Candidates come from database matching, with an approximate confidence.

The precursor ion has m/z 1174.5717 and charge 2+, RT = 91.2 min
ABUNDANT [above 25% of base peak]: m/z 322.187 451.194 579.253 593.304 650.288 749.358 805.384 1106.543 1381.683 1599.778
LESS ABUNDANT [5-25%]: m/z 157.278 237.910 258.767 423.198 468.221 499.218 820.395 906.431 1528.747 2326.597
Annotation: 322.187 = y2, 650.288 = b6, 1599.778 = y14, 749.358 = b7, 579.253 = b5, 805.384 = y7, 593.304 = y5, 451.194 = b4, 1381.683 = y12, 1106.543 = y10, 820.395 = b8, 423.198 = a4, 906.431 = y8, 1528.747 = y13
Peptide call: (ac)-AEAHQAVAFQFTVTPDGVDFR
Confidence in the match: very high
Other candidates: -
Chemical formula: C106H154N28O33 | Cleavages seen: 11 of 20 | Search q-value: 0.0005 | Protein match: Carnitine O-palmitoyltransferase 1, muscle isoform (Cpt1b, Q924X2) | Residues: 2-22 | Protein's organism: Mus musculus | Measured neutral mass: 2347.129 Da | Order not fixed by the main ion series: A1-H4, Q10-F11, T12-V13, P15-D16, G17-D19, F20-R21

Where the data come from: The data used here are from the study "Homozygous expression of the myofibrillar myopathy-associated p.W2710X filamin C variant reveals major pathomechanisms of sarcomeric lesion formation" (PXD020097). The sample was taken from Mus musculus. Sample conditions: material: soleus muscle fiber sarcoplasm, laser-microdissected; extract: tryptic digest. The enzyme used for digestion was trypsin. The instrument was Q Exactive.